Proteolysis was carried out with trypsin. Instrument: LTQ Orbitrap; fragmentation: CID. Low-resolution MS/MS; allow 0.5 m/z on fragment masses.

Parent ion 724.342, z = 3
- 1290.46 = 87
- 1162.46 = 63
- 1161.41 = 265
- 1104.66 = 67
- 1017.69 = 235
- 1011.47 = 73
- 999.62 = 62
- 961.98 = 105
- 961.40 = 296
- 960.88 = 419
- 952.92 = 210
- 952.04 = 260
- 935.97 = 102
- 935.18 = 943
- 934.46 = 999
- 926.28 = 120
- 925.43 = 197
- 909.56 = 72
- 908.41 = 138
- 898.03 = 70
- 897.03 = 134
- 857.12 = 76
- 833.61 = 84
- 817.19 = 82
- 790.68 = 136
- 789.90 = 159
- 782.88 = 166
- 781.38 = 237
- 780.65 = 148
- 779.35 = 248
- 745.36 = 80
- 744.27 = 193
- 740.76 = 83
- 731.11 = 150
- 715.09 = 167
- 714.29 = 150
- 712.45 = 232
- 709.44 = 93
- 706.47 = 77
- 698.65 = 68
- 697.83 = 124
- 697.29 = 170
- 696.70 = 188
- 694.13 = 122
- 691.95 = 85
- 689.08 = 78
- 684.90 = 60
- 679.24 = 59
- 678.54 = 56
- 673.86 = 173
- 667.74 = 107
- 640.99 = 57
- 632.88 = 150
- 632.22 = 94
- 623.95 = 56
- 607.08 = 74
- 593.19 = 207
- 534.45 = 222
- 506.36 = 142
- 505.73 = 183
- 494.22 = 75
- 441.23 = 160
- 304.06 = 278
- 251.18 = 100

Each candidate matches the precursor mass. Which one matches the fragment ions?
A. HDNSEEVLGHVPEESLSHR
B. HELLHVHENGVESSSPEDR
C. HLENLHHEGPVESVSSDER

Answer: C
Matched b and y ions by option: 4 for A, 4 for B and 26 for C.

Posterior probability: 99%
Peaks accounted for:
* 304.06 = y2
* 593.19 = y5
* 779.35 = y7
* 908.41 = y8
* 1161.41 = y11
* 1290.46 = y12
* 714.29 = y13++
* 782.88 = y14++
* 960.88 = y17++
* 640.99 = y17+++
* 1017.69 = y18++
* 678.54 = y18+++
* 251.18 = b2
* 494.22 = b4
* 607.08 = b5
* 744.27 = b6
* 441.23 = b7++
* 505.73 = b8++
* 534.45 = b9++
* 632.22 = b11++
* 696.70 = b12++
* 740.76 = b13++
* 789.90 = b14++
* 833.61 = b15++
* 934.46 = b17++
* 952.04 = y17-H2O++
* 925.43 = b17-H2O++
* 745.36 = b6 iso1
* 909.56 = y8 iso1
* 1162.46 = y11 iso1